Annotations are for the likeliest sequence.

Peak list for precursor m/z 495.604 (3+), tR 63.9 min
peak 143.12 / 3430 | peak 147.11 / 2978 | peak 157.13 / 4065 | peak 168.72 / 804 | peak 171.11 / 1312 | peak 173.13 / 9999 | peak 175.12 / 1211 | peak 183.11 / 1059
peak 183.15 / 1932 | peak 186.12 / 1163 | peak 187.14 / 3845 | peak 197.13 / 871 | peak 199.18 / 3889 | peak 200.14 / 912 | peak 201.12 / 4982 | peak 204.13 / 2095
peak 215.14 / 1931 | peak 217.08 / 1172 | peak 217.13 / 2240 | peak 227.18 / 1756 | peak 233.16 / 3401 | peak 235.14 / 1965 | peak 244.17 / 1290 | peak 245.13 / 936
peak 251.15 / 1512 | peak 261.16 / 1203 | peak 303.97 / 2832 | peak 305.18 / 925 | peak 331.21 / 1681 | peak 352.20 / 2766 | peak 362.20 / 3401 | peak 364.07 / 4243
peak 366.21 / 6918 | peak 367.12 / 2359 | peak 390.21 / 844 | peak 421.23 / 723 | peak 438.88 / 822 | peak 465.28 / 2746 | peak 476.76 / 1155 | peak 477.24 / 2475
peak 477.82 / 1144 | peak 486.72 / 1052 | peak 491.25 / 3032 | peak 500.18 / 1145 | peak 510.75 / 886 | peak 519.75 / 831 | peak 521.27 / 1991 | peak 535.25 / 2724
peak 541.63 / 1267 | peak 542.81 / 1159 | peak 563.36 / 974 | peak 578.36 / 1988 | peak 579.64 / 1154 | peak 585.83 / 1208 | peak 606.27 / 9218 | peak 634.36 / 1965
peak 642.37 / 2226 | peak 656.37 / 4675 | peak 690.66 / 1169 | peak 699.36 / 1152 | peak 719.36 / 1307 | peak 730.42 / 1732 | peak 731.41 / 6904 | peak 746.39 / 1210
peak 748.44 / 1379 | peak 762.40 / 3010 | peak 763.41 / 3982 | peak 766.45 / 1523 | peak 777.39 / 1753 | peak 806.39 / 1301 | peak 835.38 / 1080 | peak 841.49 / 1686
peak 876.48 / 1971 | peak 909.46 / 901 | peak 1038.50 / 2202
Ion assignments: y1 147.11; y2 204.13; y3 305.18; y4 362.20; y5 491.25; y6 606.27; y7 719.36; y8 806.39; b2 215.14; b3 352.20; b4 465.28; b5 578.36; b7 766.45; y2-H2O 186.12; b2-H2O 197.13; b6-H2O^2 331.21; b7-H2O 748.44; a2 187.14
Call: TIHLLTSLDEGTGK
Probability correct: 0.99
Formula: C64H109N17O23
Calculated mass: 1483.7882 Da
Share of listed intensity explained: 26%
Cleavages seen: 12 of 13
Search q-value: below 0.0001
Protein: MIT domain-containing protein 1 (MITD1, E1BGA2)
Residues: 150-163
Neutral mass: 1483.790 Da
Order not fixed by the main ion series: T1-I2

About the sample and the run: Sampled organism(s): Bos taurus. Sample details: material: testes parenchyma. Proteolysis: trypsin. Spectra were recorded on Q Exactive using HCD fragmentation.